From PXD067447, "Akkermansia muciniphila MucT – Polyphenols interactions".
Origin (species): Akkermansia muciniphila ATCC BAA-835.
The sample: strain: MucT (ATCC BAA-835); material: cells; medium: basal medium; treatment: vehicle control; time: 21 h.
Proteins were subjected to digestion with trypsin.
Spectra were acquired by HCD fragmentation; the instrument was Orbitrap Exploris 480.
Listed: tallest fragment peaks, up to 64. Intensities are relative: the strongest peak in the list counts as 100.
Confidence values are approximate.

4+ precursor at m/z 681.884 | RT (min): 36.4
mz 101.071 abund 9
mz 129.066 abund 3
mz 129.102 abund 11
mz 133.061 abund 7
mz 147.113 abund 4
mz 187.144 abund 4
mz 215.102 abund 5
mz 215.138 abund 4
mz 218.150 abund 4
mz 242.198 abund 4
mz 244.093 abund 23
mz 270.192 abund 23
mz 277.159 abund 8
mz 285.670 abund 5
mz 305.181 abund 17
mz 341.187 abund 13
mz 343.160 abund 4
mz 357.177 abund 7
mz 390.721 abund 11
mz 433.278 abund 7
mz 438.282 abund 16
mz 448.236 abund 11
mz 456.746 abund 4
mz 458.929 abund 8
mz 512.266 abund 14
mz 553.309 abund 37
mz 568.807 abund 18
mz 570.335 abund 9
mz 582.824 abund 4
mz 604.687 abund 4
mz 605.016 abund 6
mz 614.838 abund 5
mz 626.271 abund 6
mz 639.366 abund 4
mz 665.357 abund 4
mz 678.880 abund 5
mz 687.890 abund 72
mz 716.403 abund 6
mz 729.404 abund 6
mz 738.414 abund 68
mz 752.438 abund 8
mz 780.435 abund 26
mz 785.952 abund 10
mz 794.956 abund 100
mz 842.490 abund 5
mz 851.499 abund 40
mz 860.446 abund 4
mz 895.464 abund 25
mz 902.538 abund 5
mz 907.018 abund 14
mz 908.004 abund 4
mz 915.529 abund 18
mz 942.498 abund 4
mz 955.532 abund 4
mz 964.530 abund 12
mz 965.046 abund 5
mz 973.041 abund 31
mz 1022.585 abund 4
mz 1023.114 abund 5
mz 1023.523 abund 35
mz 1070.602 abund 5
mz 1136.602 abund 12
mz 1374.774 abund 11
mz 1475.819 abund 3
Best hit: RIPADQVDQLLTPIFDREAIKSAK
Estimated probability: 99%
Molecular formula: C121H202N34O37
Theoretical neutral mass: 2723.4970 Da
Cleavages seen: 17 of 23
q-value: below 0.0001
Peak assignments: 794.96 -> y14++, 687.89 -> y12++, 738.41 -> y13++, 851.50 -> y15++, 553.31 -> b5+, 1023.52 -> b9+, 973.04 -> y17++, 780.44 -> b7+, 895.46 -> b8+, 270.19 -> b2+, 244.09 -> internal-DQ, 568.81 -> b10++, 915.53 -> y16++, 305.18 -> y3+, 438.28 -> b4+, 907.02 -> y16-NH3++, 512.27 -> b9++, 341.19 -> b6++, 964.53 -> y17-NH3++, 1136.60 -> b10+, 448.24 -> b8++, 1374.77 -> y12+, 390.72 -> b7++, 129.10 -> y1-H2O+, 785.95 -> y14-H2O++, 101.07 -> Imm-Q, 458.93 -> y12+++, 752.44 -> a7+, 277.16 -> b5++, 357.18 -> internal-DQL, 433.28 -> y4+, 902.54 -> y8+, 215.10 -> internal-VD, 678.88 -> y12-H2O++, 842.49 -> y15-H2O++, 343.16 -> internal-DQV, 582.82 -> y10++, 1022.59 -> y18++, 215.14 -> internal-LT, 147.11 -> y1+, 242.20 -> a2+, 218.15 -> y2+, 639.37 -> y11++, 187.14 -> internal-LT-CO, 1475.82 -> y13+